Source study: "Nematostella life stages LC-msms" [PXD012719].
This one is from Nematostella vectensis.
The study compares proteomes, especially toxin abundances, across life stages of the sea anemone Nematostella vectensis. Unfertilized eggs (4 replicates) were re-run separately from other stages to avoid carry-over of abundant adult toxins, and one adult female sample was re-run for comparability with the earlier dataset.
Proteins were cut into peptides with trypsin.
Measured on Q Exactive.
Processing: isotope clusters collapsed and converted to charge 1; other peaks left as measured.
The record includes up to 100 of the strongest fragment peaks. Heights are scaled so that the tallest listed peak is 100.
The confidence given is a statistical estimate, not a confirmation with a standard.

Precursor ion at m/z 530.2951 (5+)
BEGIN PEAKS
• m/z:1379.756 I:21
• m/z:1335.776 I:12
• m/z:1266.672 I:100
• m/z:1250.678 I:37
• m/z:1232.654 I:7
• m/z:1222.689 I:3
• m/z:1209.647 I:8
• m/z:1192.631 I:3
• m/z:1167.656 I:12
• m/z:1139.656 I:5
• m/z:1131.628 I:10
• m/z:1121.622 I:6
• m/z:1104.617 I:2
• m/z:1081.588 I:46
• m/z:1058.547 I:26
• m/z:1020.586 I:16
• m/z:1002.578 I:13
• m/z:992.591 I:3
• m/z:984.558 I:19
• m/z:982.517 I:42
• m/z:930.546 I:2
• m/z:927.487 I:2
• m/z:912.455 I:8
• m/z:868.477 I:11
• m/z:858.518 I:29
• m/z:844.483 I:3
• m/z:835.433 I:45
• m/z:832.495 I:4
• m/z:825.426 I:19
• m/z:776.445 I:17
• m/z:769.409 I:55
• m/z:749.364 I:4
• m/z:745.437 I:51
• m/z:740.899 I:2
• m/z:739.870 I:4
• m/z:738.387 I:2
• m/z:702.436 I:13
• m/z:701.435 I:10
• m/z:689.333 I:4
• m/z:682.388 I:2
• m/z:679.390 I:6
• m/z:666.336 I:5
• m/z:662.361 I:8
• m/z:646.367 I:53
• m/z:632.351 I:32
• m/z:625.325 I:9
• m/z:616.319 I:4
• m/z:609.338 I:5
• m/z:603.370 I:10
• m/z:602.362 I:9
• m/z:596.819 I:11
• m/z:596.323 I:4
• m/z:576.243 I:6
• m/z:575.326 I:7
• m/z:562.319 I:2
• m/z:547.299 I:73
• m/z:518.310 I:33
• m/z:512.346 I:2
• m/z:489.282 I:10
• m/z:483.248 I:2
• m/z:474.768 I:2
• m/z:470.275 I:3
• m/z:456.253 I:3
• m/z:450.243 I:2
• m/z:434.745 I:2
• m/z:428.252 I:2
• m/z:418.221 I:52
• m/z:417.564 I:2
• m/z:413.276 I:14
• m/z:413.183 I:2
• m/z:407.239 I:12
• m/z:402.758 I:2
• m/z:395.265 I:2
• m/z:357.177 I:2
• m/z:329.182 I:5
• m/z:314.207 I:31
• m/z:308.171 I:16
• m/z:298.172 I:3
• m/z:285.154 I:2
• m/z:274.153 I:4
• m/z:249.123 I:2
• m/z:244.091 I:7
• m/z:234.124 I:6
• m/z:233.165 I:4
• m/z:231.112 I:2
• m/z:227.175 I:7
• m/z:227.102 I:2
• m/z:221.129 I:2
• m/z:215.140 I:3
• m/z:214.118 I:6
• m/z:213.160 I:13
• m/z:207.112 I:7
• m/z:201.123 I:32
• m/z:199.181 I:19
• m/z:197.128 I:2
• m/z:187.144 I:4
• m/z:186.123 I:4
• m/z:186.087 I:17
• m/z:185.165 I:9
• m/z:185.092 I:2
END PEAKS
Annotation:
y4: 518.310
y5 +N: 632.351
y6 +H: 769.409
y7 +V: 868.477
y7++: 434.745
y8 +N: 982.517
y9 +V: 1081.588
y10 +Q: 1209.647
y11 +G: 1266.672
y12 +L: 1379.756
y13++ +T: 740.899
b2 +LH[+57.0215]: 308.171
b3 +V: 407.239
b7: 832.495
b9 +ST: 1020.586
b10 +F: 1167.656
y8-NH3++: 483.248
y10-NH3: 1192.631
y10-NH3++: 596.819
y11-NH3++: 625.325
b9-H2O: 1002.578
b10-H2O++: 575.326
b11-H2O: 1250.678
b12-H2O++: 682.388
a9: 992.591
a10: 1139.656
internal GQV: 285.154
internal VNVH: 450.243
Ranking: {"LH[+57.0215]VKPSISTFTLGQVNVHNPFVR": "55%", "[+57.0215]-LHVKPSISTFTLGQVNVHNPFVR": "20%"}
Positional isomers that this scan does not fully resolve.